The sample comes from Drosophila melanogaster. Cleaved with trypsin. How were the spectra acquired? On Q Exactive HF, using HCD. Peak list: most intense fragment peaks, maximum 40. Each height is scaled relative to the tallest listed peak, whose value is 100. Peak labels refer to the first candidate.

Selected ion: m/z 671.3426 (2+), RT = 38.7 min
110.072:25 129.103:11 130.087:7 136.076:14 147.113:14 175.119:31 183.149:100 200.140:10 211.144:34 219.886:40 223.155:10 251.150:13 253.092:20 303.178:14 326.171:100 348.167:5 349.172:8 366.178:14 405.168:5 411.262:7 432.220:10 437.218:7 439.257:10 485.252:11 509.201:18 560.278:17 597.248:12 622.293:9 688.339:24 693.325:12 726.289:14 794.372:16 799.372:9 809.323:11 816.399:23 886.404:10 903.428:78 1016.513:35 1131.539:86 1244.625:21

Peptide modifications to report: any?
Modifications to report: none.

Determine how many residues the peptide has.
Residue count: 11.

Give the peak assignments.
ion	m/z
y1	175.119
a2	183.149
b2	211.144
y2	303.178
b3	326.171
a4	411.262
y3	432.220
b4	439.257
y4	560.278
y5	688.339
y6-NH3	799.372
y6	816.399
y7-NH3	886.404
y7	903.428
y8	1016.513
y9	1131.539
y10	1244.625

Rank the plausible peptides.
PLDLSQQQEQR
Est. probability: 0.99

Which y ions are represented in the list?
y1, y2, y3, y4, y5, y6, y7, y8, y9 and y10.

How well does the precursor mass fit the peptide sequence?
We calculate m/z 671.3415, so the error is +1.6 ppm.

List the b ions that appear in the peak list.
b2, b3 and b4.

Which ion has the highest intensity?
You are looking at b3 at m/z 326.171, which corresponds to the first 3 residues (PLD), charge 1+.